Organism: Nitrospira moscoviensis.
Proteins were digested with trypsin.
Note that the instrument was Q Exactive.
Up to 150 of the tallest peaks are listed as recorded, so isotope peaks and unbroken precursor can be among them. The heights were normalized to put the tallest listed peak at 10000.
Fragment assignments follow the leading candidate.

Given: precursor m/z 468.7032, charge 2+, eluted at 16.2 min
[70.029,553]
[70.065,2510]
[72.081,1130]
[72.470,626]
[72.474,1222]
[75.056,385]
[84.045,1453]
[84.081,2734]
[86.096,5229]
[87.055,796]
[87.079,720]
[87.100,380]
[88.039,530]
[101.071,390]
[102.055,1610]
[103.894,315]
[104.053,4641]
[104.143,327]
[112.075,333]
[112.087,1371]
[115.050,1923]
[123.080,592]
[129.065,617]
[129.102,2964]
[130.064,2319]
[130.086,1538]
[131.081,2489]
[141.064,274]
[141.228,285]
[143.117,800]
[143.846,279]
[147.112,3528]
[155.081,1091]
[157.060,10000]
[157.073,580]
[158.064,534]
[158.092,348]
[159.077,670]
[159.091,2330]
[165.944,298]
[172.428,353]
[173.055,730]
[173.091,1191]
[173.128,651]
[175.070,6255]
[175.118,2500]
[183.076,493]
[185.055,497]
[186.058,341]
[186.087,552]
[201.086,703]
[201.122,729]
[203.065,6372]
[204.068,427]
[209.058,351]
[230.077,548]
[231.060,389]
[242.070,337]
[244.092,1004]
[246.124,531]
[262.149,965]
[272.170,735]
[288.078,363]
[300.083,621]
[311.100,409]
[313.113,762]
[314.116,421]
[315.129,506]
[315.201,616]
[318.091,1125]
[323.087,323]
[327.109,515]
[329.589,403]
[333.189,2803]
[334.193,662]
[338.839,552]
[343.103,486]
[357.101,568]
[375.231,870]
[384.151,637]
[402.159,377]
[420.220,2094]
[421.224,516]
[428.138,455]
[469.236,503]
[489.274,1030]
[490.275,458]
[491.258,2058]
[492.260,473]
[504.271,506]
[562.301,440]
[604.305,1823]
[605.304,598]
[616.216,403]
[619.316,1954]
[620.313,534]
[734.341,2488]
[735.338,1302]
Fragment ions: 147.112 -> y1+, 333.189 -> y2+, 420.220 -> y3+, 491.258 -> y4+, 619.316 -> y6+, 734.341 -> y7+, 203.065 -> b2+, 318.091 -> b3+, 129.102 -> y1-H2O+, 130.086 -> y1-NH3+, 185.055 -> b2-H2O+, 300.083 -> b3-H2O+, 357.101 -> b4-H2O+, 428.138 -> b5-H2O+, 175.070 -> a2+, 244.092 -> internal DGA, 315.129 -> internal DGAA, 84.081 -> K-NH3 immonium, 88.039 -> D immonium, 159.091 -> W immonium, 204.068 -> b2+ isotope, 334.193 -> y2+ isotope, 421.224 -> y3+ isotope, 492.260 -> y4+ isotope, 735.338 -> y7+ isotope
ID: SDDGAASWK
Estimated confidence: 99%
Other contenders: nothing close
Molecular formula: C39H57N11O16
Monoisotopic mass: 935.3985 Da
Intensity explained: 39%
Bonds covered: 6 of 8
Source protein: BNR repeat protein (NITMOv2_0429, A0A0K2G7F3)
Location: 192-200
Taxon: Nitrospira moscoviensis
Observed mass: 935.392 Da